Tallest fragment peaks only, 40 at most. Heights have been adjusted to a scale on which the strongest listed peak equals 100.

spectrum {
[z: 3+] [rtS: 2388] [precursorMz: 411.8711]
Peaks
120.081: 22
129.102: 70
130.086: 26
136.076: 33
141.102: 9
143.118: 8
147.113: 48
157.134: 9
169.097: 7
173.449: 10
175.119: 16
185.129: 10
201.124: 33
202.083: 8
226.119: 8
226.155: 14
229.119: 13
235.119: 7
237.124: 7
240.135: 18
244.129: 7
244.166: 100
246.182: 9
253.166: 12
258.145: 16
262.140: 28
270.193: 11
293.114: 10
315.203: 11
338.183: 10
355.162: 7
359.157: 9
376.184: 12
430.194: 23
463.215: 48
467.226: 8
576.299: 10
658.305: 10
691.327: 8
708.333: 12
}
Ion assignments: 147.11 -> y1 +K; 262.14 -> y2 +D; 376.18 -> y3 +N; 463.22 -> y4 +S; 576.30 -> y5 +L; 691.33 -> y6 +D; 258.15 -> b2 +KE; 430.19 -> b4 +N(deam)G; 658.31 -> b6 +ID; 129.10 -> y1-H2O; 130.09 -> y1-NH3; 244.13 -> y2-H2O; 359.16 -> y3-NH3; 240.14 -> b2-H2O; 355.16 -> b3-H2O
Best hit: KEN(deam)GIDLSNDK
Estimated probability: 95%
Modifications: deamidation on N3 | Error: +2.4 ppm | Matched intensity: 46% | Protein: Chaperone protein DnaK (dnaK, D5RES0) | Location: 217-227 | Organism: Fusobacterium nucleatum | Observed mass: 1232.591 Da | Residues whose order the peaks leave open: K1-E2, N3-G4

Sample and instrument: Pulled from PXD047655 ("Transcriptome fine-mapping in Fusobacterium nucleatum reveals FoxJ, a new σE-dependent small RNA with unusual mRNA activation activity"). The sample was prepared from Fusobacterium nucleatum subsp. nucleatum ATCC 23726. Conditions of this sample: strain: ATCC 23726; material: cells; genome: NZ_CP028109.1. The sample was digested using trypsin. The fragmentation method was HCD, and the measurements were made on Orbitrap Fusion.